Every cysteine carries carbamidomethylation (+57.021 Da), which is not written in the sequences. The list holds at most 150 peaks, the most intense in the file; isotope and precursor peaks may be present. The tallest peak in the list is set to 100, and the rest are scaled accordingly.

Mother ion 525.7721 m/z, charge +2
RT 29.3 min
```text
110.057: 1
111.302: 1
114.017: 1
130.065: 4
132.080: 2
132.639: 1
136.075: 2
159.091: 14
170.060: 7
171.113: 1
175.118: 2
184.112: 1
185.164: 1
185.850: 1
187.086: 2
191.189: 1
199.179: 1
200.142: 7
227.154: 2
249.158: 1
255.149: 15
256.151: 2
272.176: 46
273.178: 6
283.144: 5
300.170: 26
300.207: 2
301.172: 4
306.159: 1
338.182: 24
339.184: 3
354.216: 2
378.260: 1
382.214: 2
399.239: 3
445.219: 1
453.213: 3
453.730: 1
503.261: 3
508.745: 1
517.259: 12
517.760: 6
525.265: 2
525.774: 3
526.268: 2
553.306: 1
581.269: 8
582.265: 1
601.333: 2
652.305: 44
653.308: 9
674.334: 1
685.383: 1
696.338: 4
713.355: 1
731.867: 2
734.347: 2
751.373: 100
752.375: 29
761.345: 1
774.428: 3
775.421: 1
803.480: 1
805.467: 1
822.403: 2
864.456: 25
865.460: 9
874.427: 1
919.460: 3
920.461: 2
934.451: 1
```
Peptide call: WLVAQDYR [confident, 99%]
Modified residues: none; Calculated mass: 1049.5294 Da; Share of listed intensity explained: 80%; Bonds covered: 7 of 7; Order not fixed by the main ion series: none
Ion assignments: 175.118 is y1, 338.182 is y2, 453.213 is y3, 581.269 is y4, 652.305 is y5, 751.373 is y6, 864.456 is y7, 300.170 is b2, 399.239 is b3, 713.355 is b6, 734.347 is y6-NH3, 696.338 is b6-NH3, 272.176 is a2, 517.259 is prec-NH3^2+, 525.774 is prec^2+, 171.113 is internal-VA, 136.075 is immonium Y, 159.091 is immonium W, 273.178 is a2 iso1, 301.172 is b2 iso1, 339.184 is y2 iso1, 517.760 is prec-NH3^2+ iso1, 653.308 is y5 iso1, 752.375 is y6 iso1, 865.460 is y7 iso1

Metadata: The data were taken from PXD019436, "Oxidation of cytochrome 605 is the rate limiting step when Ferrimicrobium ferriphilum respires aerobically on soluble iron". Sample organism: Ferrimicrobium acidiphilum DSM 19497. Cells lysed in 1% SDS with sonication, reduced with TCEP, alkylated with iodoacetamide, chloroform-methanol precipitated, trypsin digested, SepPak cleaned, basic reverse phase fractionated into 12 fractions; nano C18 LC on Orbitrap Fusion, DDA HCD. Sample conditions: strain: DSM 19497; material: cells. The digest was prepared with trypsin. MS2 spectra: HCD, acquired on Orbitrap Fusion.